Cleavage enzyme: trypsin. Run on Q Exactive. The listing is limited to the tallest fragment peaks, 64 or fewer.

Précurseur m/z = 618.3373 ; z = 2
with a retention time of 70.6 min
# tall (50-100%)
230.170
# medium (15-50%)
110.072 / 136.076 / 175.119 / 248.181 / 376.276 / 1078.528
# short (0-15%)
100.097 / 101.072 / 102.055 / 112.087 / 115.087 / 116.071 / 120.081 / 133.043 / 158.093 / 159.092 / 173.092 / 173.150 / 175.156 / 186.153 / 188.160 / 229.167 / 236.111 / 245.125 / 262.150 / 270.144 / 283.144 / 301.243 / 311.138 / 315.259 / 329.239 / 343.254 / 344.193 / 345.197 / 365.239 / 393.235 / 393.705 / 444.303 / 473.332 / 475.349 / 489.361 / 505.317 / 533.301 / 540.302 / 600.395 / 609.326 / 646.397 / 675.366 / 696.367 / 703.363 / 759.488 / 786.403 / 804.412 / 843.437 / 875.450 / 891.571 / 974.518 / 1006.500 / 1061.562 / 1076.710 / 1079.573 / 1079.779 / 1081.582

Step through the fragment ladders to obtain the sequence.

Neutral mass 1234.660 Da (precursor m/z 618.3373, 2+).

y-ion series, C-terminus onward, starting at 19.018 (water plus a proton):
y1 175.119: +156.101 = R
y2 262.150: +87.031 = S
y 533.301: +271.151 = a stretch of undetermined residues
y 696.367: +163.066 = Y
y 843.437: +147.070 = F
From the end of the y ladder to the whole peptide (MH+): 392.23 = Y with the terminal +229.16

Here is the b series, read from the N-terminus and starting from a proton (1.007):
b1 393.235: +392.228 = Y with the terminal +229.16
b2 540.302: +147.067 = F
b3 703.363: +163.061 = Y
b4 804.412: +101.049 = T
b5 875.450: +71.038 = A
b6 974.518: +99.068 = V
Beyond the last b ion, up to the whole peptide (MH+, less water): 243.14 = a gap (could be R + S, in either order)

The sequence assigned to this spectrum is [+229.1629]-YFYTAVSR, and its computed mass is 1234.655 Da.

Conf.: 99%
Assignments: 230.170 -> whole tag; 175.119 -> y1; 136.076 -> imm Y; 120.081 -> imm F; 158.093 -> y1-NH3; 875.450 -> b5; 393.235 -> b1; 245.125 -> y2-NH3; 804.412 -> b4; 540.302 -> b2; 703.363 -> b3; 112.087 -> imm R-NH3; 365.239 -> a1; 843.437 -> y7; 786.403 -> b4-H2O; 696.367 -> y6; 262.150 -> y2; 609.326 -> precursor-H2O 2+; 344.193 -> y3-NH3; 974.518 -> b6; 533.301 -> y5; 675.366 -> a3